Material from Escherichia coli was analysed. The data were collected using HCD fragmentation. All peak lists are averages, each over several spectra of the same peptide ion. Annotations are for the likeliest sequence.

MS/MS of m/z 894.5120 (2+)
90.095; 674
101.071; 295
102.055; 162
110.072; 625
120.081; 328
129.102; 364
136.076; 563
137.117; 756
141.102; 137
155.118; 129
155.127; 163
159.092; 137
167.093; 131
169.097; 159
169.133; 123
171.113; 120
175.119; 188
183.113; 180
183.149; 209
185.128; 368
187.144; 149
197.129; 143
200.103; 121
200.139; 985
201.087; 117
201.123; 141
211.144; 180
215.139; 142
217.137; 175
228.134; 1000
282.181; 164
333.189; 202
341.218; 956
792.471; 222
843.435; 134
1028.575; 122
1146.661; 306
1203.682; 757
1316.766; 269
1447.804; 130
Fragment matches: {"102.055": "Imm-E", "171.113": "int. IG", "185.128": "y1+", "200.139": "a2+", "228.134": "b2+", "341.218": "b3+", "792.471": "y7+", "1146.661": "y11+", "1203.682": "y12+", "1316.766": "y13+", "1447.804": "y14+"}
Peptide matches:
* NILMIGPTGVGK(+8.01)TEIAR(+10.01) [90%]
Modifications: a heavy SILAC label on K12 and a heavy SILAC label on R17
Theoretical neutral mass: 1787.0094 Da
Intensity explained: 43%
Protein: ATP-dependent protease ATPase subunit HslU (hslU, P0A6H5)
Residues whose order the peaks leave open: N1-I2, P7-V10, G11-A16